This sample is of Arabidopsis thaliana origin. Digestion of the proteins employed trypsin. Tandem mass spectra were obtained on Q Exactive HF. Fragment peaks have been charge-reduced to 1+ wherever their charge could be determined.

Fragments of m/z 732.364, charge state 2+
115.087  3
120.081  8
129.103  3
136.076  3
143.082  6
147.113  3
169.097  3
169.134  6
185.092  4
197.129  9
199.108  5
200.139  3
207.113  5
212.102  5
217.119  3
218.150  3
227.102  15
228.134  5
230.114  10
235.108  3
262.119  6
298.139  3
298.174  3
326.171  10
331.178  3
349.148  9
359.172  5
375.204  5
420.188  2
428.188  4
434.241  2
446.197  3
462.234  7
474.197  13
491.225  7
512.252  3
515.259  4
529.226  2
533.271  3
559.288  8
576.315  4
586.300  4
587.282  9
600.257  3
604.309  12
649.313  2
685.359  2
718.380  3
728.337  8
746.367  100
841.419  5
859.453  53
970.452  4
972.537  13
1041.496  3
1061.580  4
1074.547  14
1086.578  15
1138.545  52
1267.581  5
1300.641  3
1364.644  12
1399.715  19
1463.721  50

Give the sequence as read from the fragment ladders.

A precursor at m/z 732.364 with charge 2+ means a neutral mass of 1462.713 Da.

The y-ion series, read from the C-terminus, with a start of 19.018 (water plus a proton):
y1 147.113: +128.095 = K
y2 218.150: +71.037 = A
y4 512.252: +294.102 = tentatively F + M(+15.99), or M + Y, order unknown
y6 728.337: +216.085 = tentatively D + T, or E + S, order unknown
y7 841.419: +113.082 = L/I
y8 970.452: +129.033 = E
y9 1041.496: +71.044 = A
y10 1138.545: +97.049 = P
y11 1267.581: +129.036 = E
y12 1364.644: +97.063 = P
From the final y ion to the full peptide (MH+): 99.08 = V

Series: b; read from: N-terminus; start: a proton (1.007):
b2 197.129: +196.122 = tentatively P + V, order unknown
b3 326.171: +129.042 = E

The steps fix VPEPAEL(216.085 Da)(294.102 Da)AK, where a mass stands for residues that they leave open. Leu and Ile weigh the same, so both are written L.

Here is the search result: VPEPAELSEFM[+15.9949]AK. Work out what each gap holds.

216.085: SE, 216.075 by calculation
294.102: FM[+15.9949], 294.104 by calculation
The whole peptide comes to 1462.701 Da, against 1462.713 measured.

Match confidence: 99%
Assigned peaks:
120.081 → F immonium
129.103 → y1-H2O+
147.113 → y1+
169.134 → a2+
197.129 → b2+
200.139 → y2-H2O+
218.150 → y2+
298.139 → int. EPA
298.174 → a3+
326.171 → b3+
512.252 → y4+
718.380 → b7-H2O+
728.337 → y6+
841.419 → y7+
970.452 → y8+
1041.496 → y9+
1074.547 → y10-CH4SO+
1138.545 → y10+
1267.581 → y11+
1300.641 → y12-CH4SO+
1364.644 → y12+